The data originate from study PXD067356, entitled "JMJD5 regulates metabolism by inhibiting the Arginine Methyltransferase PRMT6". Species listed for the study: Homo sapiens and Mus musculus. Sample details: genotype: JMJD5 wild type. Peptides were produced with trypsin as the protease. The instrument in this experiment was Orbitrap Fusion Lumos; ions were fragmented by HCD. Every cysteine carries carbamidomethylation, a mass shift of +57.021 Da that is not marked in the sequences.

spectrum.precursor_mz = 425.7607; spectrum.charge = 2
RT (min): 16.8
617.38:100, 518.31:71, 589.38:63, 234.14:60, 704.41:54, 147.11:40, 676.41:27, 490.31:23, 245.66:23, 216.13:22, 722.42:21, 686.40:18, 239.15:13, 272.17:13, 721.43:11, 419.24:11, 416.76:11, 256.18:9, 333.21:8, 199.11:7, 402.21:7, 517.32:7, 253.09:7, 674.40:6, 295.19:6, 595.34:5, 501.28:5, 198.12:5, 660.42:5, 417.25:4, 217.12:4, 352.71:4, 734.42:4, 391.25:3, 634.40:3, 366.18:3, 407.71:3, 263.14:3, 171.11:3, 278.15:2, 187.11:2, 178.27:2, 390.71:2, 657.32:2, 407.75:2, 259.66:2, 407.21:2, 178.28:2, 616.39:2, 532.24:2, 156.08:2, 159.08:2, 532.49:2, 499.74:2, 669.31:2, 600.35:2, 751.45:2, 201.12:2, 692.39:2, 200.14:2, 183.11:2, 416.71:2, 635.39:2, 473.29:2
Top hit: VRYVVSK 99%
Mods: none | Elemental formula: C39H67N11O10 | Calculated mass: 849.5072 Da | Error: -0.5 ppm | Explained intensity: 78% | Backbone bonds with an ion: 6 of 6 | Protein: BRCA1-associated RING domain protein 1 (BARD1, Q99728) | Protein positions: 154-160 | Species: Homo sapiens
Interpreted peaks:
y1: 147.11
y2: 234.14
y3: 333.21
y5: 595.34
y6: 751.45
b2: 256.18
b3: 419.24
b4: 518.31
b4 2+: 259.66
b5: 617.38
b6: 704.41
b6 2+: 352.71
y2-H2O: 216.13
y2-NH3: 217.12
y6-NH3: 734.42
b2-NH3: 239.15
b3-NH3: 402.21
b4-NH3: 501.28
b5-NH3: 600.35
b6-H2O: 686.40
a3: 391.25
a4: 490.31
a5: 589.38
a6: 676.41
prec-H2O 2+: 416.76
prec-NH3 2+: 417.25
internal-VS: 187.11
internal-YV: 263.14